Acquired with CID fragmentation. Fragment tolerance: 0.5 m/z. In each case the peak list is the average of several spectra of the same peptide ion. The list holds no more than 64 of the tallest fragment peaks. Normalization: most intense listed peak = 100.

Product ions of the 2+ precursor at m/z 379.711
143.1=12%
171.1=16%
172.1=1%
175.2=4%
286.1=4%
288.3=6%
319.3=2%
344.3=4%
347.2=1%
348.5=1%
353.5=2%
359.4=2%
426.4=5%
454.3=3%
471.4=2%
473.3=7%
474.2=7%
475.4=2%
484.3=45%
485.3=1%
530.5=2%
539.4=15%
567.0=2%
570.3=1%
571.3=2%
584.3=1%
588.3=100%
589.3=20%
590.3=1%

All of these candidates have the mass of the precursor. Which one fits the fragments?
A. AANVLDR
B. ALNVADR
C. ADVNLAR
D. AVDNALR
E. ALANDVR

Selected: D, AVDNALR.

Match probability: 0.99
Assignments:
y1: 175.2
y2: 288.3
y3: 359.4
y4: 473.3
y5: 588.3
y6^2: 344.3
b2: 171.1
b3: 286.1
b5: 471.4
b5-17: 454.3
a2: 143.1
y5 isotope: 589.3